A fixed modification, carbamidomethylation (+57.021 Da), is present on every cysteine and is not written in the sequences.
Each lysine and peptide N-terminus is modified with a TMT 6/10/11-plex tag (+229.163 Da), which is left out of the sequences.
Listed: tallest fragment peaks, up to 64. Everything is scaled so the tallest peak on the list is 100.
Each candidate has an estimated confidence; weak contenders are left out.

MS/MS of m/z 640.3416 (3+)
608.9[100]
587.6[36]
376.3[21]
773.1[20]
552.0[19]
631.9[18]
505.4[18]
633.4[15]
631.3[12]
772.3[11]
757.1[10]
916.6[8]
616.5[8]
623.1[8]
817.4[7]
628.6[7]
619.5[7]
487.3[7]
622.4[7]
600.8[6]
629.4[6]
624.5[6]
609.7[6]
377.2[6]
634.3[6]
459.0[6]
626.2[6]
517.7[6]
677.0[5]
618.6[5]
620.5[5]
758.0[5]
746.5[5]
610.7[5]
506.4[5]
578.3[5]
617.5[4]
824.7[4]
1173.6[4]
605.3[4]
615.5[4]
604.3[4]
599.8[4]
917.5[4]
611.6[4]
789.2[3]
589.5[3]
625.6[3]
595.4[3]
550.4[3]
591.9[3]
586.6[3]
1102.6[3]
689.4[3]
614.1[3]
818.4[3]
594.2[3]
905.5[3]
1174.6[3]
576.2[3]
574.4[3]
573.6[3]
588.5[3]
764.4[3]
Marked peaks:
- 376.3: y1+
- 505.4: y2+
- 633.4: y3+
- 746.5: y4+
- 817.4: b5+
- 916.6: b6+
- 1173.6: b9+
- 587.6: b9++
- 552.0: y8++ or b8++
- 772.3: b12++ or y12-H2O++
- 377.2: y1+ 13C
- 506.4: y2+ 13C
- 634.3: y3+ 13C
- 818.4: b5+ 13C
- 917.5: b6+ 13C
- 1174.6: b9+ 13C
Possible peptides: {"QNESEVGEAIQEK": "99%"}
Molecular formula: C75[13C]8H137N19[15N]2O30
Theoretical neutral mass: 1918.0049 Da
Precursor error: -1.0 ppm
Explained intensity: 33%
Bond coverage: 6 of 12
Species: Mus musculus
Peptide ends: one end was not made by the enzyme
Order taken from the database: Q1-E5, G7-A9

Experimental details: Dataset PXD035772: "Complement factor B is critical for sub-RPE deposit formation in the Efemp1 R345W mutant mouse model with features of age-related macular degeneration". The sample material stems from Mus musculus. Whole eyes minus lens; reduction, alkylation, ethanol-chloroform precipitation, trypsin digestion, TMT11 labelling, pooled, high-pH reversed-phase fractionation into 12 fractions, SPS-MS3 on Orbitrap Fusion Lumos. Protease for the digest: trypsin. MS2 spectra: CID, acquired on Orbitrap Fusion Lumos. Fragment tolerance: 0.5 m/z.